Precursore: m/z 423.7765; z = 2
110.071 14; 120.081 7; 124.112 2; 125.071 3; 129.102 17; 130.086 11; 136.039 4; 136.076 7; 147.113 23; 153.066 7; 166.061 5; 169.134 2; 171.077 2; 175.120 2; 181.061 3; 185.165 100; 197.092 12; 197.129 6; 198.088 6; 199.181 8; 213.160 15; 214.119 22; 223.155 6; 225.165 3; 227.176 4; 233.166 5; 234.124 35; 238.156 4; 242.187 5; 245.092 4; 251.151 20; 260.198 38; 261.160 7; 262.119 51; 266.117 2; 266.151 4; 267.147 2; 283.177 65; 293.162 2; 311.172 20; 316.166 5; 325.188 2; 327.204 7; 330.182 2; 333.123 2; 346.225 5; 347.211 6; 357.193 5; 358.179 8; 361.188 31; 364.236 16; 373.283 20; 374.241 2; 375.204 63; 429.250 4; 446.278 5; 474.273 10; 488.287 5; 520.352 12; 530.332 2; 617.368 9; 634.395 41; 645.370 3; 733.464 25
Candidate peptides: {"LVNFLLK": 0.99}
Modified residues: none
Mass error: +1.1 ppm
Matched intensity: 52%
Cleavages seen: 6 of 6
Species: Zalophus californianus
Neutral mass: 845.538 Da
Order not fixed by the main ion series: none
Peak labels:
147.113,y1
260.198,y2
373.283,y3
520.352,y4
634.395,y5
733.464,y6
213.160,b2
327.204,b3
474.273,b4
129.102,y1-H2O
130.086,y1-NH3
242.187,y2-H2O
617.368,y5-NH3
185.165,a2
446.278,a4
361.188,internal VNF
375.204,internal NFL
488.287,internal NFLL
120.081,imm(F)

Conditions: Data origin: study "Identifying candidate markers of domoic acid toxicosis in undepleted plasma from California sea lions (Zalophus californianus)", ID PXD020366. Sample from Zalophus californianus. Conditions of this sample: material: plasma, undepleted. The proteins had been digested by trypsin. Acquired on Orbitrap Fusion Lumos.